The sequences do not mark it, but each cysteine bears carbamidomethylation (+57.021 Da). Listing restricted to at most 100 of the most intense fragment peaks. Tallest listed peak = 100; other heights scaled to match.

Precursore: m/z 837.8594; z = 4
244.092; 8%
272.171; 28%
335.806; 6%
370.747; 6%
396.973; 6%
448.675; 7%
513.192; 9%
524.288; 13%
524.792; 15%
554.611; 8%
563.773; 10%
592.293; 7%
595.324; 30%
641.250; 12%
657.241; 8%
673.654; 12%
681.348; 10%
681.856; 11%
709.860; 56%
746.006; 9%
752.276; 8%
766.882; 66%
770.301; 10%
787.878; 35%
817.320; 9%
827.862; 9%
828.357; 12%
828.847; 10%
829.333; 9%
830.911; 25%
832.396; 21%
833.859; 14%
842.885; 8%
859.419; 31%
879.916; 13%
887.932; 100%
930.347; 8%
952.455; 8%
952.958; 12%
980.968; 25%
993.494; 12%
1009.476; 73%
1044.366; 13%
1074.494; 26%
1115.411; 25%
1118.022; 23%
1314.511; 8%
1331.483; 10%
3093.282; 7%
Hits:
- [+43.0058]-GPEGGEGAECGGASEGGEGQNGGDAAPARPPAGEPR	90%
PTMs: carbamylation on the N-terminus; Elemental formula: C131H202N46O56S; Calculated mass: 3347.4094 Da; Precursor mass error: -0.3 ppm; Share of listed intensity explained: 39%; Bonds covered: 11 of 35; Order not fixed by the main ion series: G1-G11, G12-E15, G17-E18, G23-D24, P27-E34, P35-R36
Assigned peaks: int. EGG at 244.092, y2 at 272.171, y10 2+ at 524.288, y10 2+ 13C at 524.792, y12 2+ at 595.324, y14 2+ at 681.348, y14 2+ 13C at 681.856, y15 2+ at 709.860, y16 2+ at 766.882, y17 2+ at 830.911, y18 2+ at 859.419, y20 2+ at 952.455, y20 2+ 13C at 952.958, y21 2+ at 980.968, b11 at 1044.366

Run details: The biological material was derived from Homo sapiens. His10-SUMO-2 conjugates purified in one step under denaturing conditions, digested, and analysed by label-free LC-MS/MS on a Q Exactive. The protein sample was treated with trypsin for digestion. Peptides were fragmented with HCD.